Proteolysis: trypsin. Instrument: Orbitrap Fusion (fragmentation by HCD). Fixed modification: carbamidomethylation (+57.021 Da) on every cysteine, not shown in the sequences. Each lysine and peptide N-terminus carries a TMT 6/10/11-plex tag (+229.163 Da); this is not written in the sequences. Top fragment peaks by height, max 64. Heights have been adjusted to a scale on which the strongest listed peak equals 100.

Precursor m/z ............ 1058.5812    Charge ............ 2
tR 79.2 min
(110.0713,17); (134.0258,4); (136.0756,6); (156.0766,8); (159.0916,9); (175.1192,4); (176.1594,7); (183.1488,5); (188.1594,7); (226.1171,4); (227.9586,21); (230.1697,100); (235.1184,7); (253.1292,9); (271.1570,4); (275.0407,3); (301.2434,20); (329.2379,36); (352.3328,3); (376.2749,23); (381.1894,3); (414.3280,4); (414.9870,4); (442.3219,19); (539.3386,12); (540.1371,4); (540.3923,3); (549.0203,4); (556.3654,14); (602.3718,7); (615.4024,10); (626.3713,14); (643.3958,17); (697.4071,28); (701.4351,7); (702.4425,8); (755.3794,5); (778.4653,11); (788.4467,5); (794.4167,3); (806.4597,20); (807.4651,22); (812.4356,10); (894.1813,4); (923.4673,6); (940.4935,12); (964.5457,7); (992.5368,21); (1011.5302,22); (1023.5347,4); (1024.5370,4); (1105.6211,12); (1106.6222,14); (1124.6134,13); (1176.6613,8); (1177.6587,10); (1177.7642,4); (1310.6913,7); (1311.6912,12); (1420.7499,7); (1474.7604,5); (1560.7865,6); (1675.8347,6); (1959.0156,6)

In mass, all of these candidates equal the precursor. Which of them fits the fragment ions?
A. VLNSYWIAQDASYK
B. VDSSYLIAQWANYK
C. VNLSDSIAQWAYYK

Answer: A

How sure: 99%
Labelled peaks: 136.0756 (immonium Y), 159.0916 (immonium W), 230.1697 (cleaved tag), 301.2434 (a1), 329.2379 (b1), 376.2749 (y1), 414.3280 (a2), 442.3219 (b2), 539.3386 (y2), 556.3654 (b3), 615.4024 (a4), 626.3713 (y3), 643.3958 (b4), 697.4071 (y4), 778.4653 (a5), 788.4467 (b5-H2O), 794.4167 (y5-H2O), 806.4597 (b5), 812.4356 (y5), 923.4673 (y6-NH3), 940.4935 (y6), 964.5457 (a6), 992.5368 (b6), 1011.5302 (y7), 1105.6211 (b7), 1106.6222 (b7+i), 1124.6134 (y8), 1176.6613 (b8), 1177.6587 (b8+i), 1310.6913 (y9), 1311.6912 (y9+i), 1560.7865 (y11)